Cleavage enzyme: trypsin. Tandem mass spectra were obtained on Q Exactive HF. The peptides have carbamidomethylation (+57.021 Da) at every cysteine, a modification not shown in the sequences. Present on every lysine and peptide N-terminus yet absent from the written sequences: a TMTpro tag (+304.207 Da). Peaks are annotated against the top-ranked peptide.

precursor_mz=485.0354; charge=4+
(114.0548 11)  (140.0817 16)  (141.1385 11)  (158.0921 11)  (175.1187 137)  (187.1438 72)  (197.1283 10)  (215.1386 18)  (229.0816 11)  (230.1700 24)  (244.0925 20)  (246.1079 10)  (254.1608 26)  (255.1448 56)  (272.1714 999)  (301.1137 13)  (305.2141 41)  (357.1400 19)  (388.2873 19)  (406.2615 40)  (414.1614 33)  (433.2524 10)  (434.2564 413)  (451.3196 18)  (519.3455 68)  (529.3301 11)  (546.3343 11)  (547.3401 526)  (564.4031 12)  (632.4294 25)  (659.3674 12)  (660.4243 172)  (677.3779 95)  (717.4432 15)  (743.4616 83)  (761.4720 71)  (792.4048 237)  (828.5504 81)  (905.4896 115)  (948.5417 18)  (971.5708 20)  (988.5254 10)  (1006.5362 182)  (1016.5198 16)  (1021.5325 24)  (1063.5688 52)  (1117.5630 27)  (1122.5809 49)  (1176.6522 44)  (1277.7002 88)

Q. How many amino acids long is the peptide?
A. It has 11 residues.

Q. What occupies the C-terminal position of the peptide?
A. R, that is, arginine.

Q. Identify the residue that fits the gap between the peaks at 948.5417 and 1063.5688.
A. The spacing comes out at 115.0271. That corresponds to aspartate (D), residue mass 115.0269.

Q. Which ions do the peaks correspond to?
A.
175.1187 y1
272.1714 y2
948.5417 y5
1063.5688 y6
1176.6522 y7
1277.7002 y8
434.2564 b1
547.3401 b2
660.4243 b3
761.4720 b4
158.0921 y1-17
254.1608 y2-18
255.1448 y2-17
529.3301 b2-18
743.4616 b4-18
971.5708 b6-18
406.2615 a1
519.3455 a2
632.4294 a3
187.1438 internal-LT-28
197.1283 internal-LT-18
215.1386 internal-LT
659.3674 internal-DEK-18
677.3779 internal-DEK
792.4048 internal-DEKD
305.2141 whole tag

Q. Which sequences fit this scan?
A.
- ELLTLDEKDPR - 0.99